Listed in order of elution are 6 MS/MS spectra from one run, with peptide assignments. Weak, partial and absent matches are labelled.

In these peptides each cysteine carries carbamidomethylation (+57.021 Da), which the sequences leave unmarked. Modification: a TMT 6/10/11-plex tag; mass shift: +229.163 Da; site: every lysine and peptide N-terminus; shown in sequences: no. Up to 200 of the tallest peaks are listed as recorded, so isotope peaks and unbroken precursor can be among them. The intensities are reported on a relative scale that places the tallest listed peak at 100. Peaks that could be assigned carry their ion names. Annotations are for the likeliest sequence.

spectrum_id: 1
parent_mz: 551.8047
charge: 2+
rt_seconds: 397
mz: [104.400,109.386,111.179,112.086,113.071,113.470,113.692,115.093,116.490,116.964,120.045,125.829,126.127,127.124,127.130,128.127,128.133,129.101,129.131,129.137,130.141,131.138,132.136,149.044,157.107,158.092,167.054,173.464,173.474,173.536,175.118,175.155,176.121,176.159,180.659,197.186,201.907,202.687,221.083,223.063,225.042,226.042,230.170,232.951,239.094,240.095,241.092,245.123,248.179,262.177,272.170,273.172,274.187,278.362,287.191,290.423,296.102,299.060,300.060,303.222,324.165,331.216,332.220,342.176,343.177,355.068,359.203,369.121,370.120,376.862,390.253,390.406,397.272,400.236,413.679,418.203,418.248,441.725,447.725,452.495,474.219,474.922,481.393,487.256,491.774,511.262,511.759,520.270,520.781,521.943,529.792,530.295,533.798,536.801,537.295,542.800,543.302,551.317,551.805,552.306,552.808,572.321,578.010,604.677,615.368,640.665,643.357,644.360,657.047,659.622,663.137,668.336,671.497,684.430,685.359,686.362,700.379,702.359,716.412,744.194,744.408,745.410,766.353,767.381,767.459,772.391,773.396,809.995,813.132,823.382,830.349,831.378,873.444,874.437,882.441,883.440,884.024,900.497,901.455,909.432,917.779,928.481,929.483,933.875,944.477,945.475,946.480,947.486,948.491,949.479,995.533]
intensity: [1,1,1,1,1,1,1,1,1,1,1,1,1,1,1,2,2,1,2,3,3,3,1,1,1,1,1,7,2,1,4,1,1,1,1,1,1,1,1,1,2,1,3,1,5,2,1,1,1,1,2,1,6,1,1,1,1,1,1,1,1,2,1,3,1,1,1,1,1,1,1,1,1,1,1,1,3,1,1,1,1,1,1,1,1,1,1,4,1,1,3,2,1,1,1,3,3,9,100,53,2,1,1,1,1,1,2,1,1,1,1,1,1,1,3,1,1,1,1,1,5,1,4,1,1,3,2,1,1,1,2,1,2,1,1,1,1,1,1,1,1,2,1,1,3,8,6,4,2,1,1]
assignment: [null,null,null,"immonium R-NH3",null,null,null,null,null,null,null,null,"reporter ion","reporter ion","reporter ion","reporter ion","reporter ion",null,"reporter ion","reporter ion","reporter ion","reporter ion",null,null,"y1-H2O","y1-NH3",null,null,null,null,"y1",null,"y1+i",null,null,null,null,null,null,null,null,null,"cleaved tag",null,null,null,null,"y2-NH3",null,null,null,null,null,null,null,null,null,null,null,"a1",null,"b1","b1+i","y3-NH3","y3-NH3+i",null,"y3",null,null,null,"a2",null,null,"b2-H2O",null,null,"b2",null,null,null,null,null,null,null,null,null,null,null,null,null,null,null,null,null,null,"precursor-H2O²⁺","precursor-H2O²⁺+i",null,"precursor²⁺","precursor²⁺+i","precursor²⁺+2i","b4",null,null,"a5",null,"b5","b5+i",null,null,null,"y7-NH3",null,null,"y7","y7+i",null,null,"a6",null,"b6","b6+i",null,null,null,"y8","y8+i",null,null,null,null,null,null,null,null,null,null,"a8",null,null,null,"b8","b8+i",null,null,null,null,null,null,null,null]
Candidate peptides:
  TSPGATPSR, 80%

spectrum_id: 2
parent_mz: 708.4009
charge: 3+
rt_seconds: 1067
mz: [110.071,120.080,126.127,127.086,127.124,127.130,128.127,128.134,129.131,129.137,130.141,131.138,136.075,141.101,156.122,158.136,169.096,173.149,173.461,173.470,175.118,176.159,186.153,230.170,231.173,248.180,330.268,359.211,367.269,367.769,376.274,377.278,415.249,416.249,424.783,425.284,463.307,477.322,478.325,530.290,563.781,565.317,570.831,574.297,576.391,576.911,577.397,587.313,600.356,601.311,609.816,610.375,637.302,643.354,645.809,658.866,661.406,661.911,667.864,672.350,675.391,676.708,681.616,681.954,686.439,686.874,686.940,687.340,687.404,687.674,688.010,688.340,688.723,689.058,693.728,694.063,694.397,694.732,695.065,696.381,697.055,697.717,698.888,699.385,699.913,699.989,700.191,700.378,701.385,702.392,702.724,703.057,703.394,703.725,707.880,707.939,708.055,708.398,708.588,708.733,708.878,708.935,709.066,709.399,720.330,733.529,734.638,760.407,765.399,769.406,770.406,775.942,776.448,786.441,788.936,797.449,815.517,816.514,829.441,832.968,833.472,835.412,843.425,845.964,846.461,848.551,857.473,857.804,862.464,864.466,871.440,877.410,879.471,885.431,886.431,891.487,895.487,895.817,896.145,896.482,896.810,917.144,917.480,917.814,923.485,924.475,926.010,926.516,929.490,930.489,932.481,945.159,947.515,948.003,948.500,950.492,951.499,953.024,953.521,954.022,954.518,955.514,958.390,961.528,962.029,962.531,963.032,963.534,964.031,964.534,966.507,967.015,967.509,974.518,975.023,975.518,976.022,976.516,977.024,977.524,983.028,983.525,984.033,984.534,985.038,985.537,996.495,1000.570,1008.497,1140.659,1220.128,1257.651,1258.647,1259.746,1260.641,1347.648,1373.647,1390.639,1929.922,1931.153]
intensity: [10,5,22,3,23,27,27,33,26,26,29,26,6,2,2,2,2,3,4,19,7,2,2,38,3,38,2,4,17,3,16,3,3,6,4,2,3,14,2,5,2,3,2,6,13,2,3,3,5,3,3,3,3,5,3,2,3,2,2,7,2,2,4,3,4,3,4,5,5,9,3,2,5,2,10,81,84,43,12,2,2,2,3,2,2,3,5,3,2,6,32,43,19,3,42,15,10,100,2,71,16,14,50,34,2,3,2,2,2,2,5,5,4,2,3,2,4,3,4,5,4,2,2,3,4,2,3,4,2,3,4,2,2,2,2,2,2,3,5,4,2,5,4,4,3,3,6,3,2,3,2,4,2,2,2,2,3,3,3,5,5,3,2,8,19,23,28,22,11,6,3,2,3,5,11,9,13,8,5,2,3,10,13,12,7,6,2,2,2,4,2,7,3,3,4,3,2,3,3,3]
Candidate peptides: unidentified

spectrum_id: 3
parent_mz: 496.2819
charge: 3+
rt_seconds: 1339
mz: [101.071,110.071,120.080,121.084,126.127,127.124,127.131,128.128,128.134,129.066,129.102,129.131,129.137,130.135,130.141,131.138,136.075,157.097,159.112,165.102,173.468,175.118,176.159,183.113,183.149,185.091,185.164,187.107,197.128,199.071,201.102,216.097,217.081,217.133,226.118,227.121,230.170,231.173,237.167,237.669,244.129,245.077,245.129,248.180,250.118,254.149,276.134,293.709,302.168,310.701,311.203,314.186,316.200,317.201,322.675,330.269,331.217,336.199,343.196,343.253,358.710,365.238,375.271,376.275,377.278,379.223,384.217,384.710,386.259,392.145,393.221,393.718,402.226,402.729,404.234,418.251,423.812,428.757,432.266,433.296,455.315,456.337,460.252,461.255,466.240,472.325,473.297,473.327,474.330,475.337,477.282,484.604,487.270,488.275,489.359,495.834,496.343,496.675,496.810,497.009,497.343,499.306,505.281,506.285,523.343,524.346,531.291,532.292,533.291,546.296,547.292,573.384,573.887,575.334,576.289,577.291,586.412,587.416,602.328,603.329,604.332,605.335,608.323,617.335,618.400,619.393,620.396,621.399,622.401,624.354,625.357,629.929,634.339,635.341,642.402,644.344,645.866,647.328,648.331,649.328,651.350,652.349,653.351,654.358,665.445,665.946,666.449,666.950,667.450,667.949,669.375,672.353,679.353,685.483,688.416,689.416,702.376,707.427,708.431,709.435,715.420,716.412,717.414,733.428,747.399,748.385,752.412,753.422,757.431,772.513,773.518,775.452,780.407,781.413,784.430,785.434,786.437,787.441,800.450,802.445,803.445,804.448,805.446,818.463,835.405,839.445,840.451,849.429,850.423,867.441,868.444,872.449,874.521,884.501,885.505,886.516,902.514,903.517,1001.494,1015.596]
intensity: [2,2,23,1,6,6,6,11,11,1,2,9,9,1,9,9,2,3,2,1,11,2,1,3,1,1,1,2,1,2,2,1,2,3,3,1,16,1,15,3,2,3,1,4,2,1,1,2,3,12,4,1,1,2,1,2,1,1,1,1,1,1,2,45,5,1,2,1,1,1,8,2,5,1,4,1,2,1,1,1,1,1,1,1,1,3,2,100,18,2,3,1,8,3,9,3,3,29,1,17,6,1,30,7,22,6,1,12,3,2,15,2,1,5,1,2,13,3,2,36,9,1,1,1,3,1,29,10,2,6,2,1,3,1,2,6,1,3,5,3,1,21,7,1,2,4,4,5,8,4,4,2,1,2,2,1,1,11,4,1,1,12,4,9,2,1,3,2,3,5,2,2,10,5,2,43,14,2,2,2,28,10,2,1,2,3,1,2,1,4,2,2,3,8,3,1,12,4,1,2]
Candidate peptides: unidentified

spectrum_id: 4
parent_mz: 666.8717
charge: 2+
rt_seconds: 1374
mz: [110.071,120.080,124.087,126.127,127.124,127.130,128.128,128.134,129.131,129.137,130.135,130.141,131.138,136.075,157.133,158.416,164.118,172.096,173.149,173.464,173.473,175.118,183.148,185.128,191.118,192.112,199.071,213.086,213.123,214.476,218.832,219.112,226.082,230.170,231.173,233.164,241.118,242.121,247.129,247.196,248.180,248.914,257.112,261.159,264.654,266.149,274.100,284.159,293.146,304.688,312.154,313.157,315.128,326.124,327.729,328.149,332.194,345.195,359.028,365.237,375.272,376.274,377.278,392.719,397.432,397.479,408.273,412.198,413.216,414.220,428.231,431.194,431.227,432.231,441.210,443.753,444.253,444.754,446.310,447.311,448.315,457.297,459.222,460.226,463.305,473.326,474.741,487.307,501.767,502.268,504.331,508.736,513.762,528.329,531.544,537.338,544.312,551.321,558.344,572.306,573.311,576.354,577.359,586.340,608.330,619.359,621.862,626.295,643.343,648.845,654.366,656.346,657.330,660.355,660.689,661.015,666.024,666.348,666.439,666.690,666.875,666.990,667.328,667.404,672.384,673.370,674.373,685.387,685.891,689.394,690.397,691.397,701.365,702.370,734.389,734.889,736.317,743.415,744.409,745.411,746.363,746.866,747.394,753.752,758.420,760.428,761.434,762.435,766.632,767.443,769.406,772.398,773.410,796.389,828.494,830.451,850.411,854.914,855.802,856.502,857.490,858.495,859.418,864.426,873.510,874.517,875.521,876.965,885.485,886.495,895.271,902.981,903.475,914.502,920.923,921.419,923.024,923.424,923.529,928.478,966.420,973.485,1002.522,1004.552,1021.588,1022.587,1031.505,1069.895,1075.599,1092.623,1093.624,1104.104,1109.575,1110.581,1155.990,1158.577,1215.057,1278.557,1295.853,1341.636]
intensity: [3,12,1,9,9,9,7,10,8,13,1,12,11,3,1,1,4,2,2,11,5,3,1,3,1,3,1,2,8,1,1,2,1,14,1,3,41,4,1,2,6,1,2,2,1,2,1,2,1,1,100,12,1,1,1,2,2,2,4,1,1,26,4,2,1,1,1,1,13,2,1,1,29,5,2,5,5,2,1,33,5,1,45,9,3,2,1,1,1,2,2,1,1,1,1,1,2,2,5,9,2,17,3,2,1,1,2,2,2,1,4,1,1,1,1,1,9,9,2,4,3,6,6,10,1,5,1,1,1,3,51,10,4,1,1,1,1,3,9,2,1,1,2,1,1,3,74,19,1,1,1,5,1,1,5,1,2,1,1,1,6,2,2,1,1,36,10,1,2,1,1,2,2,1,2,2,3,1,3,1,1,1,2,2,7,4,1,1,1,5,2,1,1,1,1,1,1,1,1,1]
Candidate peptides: unassigned

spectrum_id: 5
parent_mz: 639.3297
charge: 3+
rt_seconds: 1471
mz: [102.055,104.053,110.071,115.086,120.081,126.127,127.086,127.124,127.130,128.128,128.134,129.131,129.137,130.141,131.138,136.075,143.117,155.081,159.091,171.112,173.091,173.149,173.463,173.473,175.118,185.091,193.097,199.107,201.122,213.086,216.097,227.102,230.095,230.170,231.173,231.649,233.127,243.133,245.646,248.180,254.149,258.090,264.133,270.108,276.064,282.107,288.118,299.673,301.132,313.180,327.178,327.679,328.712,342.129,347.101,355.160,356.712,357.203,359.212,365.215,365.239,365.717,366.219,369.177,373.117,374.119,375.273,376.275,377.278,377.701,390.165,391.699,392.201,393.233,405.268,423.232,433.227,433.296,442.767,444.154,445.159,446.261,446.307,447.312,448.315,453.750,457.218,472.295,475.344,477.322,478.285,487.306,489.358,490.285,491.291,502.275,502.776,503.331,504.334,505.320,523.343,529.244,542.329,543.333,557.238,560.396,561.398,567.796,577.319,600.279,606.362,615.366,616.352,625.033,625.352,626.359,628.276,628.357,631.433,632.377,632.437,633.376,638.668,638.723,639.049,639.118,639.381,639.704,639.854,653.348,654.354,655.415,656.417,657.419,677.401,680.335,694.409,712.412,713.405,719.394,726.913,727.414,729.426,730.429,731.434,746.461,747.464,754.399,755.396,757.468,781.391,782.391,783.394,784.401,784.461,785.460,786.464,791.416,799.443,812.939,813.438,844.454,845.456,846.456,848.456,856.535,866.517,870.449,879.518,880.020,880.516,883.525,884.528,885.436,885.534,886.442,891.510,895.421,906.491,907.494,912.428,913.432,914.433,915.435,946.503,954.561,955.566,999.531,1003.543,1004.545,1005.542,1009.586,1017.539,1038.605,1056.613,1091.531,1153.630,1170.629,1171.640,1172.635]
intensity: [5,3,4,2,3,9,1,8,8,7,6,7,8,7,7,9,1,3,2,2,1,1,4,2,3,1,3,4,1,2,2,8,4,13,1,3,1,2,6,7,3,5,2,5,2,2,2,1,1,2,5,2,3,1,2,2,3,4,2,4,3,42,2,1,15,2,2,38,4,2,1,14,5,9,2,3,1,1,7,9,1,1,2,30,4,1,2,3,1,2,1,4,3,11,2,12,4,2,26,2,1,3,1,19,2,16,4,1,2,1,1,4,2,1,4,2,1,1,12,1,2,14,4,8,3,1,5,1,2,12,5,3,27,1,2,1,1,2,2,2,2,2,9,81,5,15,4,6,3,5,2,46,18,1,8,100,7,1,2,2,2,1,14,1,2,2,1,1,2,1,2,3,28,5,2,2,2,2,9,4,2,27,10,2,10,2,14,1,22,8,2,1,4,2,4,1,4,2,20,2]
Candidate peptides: unidentified

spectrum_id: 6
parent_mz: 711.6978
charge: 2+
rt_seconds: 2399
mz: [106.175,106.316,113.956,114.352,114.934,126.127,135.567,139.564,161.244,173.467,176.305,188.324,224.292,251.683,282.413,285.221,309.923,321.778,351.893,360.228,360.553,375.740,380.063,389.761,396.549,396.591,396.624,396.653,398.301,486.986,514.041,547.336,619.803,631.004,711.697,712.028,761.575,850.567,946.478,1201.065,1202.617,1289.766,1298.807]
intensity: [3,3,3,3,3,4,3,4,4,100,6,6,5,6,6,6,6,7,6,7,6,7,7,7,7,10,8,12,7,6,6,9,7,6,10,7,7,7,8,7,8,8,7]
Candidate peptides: no reliable match

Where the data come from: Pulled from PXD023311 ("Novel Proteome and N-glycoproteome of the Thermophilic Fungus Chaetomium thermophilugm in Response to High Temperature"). The material is from Thermochaetoides thermophila. The sample: strain: CGMCC 3.17990; material: mycelium; medium: CCM medium; time: 3 days growth; temperature: 30, 50 and 55 °C mixed in one TMT set; fraction: 5. Proteolysis was carried out with trypsin. The peptide ions were fragmented by HCD; the mass spectrometer was Q Exactive Plus.